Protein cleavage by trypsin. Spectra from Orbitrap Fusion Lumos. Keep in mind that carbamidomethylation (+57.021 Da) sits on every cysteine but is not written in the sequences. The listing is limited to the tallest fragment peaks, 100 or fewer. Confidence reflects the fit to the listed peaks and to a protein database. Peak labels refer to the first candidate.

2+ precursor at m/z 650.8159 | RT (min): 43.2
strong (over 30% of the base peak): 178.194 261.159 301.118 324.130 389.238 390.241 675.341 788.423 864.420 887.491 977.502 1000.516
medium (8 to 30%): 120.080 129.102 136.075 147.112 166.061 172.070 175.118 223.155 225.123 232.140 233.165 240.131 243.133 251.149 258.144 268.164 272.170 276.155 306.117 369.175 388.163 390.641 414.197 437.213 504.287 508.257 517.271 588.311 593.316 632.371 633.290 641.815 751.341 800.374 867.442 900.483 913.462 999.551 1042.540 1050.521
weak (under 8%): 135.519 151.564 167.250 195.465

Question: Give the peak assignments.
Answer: y1+ +R 175.118; y2+ +G 232.140; y6+ 751.341; y7+ +L 864.420; y8+ +I 977.502; b3+ +EGH 324.130; b4+ +I 437.213; b3-H2O+ 306.117; parent-H2O++ 641.815; Imm-F 120.080

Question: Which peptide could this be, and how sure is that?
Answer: EGHILQDFEGR, 99%

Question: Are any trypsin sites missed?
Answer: The peptide contains none.

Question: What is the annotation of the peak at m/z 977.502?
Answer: At m/z 977.502 the ion is y8+, which denotes the last 8 residues (ILQDFEGR), charge 1+.

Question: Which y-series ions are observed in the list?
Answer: y1, y2, y6, y7 and y8.